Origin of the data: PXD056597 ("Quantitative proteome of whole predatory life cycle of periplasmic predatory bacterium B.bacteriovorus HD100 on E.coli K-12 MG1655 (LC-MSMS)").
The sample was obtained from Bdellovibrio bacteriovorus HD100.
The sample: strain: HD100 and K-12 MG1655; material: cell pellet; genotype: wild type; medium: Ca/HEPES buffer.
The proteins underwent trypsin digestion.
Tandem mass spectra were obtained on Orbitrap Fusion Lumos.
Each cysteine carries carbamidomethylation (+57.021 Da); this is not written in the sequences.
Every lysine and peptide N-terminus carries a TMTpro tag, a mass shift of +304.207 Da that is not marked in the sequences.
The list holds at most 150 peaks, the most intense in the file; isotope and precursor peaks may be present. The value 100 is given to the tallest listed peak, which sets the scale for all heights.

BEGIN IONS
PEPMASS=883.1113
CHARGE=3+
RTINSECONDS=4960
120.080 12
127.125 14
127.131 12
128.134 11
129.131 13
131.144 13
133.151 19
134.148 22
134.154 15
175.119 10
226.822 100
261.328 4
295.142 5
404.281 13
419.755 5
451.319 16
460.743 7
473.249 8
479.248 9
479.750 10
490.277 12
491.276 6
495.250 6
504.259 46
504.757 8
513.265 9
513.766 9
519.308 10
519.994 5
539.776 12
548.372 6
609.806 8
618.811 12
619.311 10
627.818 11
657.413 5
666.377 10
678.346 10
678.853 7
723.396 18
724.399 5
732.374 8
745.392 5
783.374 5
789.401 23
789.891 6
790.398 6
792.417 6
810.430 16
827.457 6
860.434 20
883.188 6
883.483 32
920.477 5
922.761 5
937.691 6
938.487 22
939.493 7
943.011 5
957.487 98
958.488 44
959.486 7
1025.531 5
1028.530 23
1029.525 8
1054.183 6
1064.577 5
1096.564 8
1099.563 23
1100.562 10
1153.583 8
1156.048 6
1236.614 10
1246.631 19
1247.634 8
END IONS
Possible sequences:
1) VDFGSQSAGTFFAAPAGGGGAPAFR (99%)
Modifications: only the fixed ones
Precursor mass error: -1.2 ppm
Share of listed intensity explained: 62%
Backbone bonds with an ion: 18 of 24
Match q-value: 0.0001
Protein match: Cell wall surface anchor family protein (Bd0704, Q6MPY4)
Protein positions: 652-676
Ion assignments: y11 at 957.49, y11 13C at 958.49, y12 at 1028.53, y9 at 789.40, y13 at 1099.56, reporter ion at 134.15, b6 at 938.49, y10 at 860.43, reporter ion at 133.15, y14 at 1246.63, b4 at 723.40, b5 at 810.43, reporter ion at 134.15, reporter ion at 127.13, reporter ion at 131.14, reporter ion at 129.13, b1 at 404.28, y4 at 490.28, immonium F at 120.08, reporter ion at 127.13, reporter ion at 128.13, y11++ 13C at 479.75, y1 at 175.12, b2 at 519.31, y13 13C at 1100.56, b3 at 666.38, b10-H2O at 1236.61, y11++ at 479.25, b8 at 1096.56, y4-NH3 at 473.25, b9 at 1153.58, y8 at 732.37, y12 13C at 1029.53, y14 13C at 1247.63, b6 13C at 939.49, y11 13C2 at 959.49, y4 13C at 491.28, b5-H2O at 792.42, y9 13C at 790.40, b4 13C at 724.40, b6-H2O at 920.48, internal-FF at 295.14, b7 at 1025.53